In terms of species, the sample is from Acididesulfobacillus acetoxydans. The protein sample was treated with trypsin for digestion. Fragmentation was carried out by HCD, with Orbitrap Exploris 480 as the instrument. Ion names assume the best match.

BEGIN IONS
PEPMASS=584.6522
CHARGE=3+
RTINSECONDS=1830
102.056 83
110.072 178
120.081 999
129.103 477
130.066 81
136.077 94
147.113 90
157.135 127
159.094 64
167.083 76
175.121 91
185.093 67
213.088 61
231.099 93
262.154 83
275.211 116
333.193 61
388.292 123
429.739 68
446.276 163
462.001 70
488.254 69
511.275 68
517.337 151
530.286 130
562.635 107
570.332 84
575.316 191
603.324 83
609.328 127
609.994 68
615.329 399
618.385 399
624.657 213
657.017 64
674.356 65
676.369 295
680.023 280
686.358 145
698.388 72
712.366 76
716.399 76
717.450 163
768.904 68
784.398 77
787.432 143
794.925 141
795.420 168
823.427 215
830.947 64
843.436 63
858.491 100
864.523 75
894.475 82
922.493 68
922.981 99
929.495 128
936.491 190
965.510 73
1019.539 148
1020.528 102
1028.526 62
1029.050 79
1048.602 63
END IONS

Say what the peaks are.
175.121 y1+ +R, 262.154 y2+ +S, 333.193 y3+ +A, 446.276 y4+ +L, 575.316 y5+ +E, 676.369 y6+ +T, 823.427 y7+ +F, 894.475 y8+ +A, 965.510 y9+ +A, 603.324 b7+, 716.399 b8+ +I, 787.432 b9+ +A, 858.491 b10+ +A, 429.739 b10++, 929.495 b11+ +A, 1019.539 y10-NH3+, 698.388 b8-H2O+, 530.286 b12-NH3++, 102.056 E immonium, 120.081 F immonium

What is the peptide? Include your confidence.
GGTGKTTIAAAFTELASR [99%]

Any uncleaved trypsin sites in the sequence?
Cleavage did not occur after K5; the total is 1.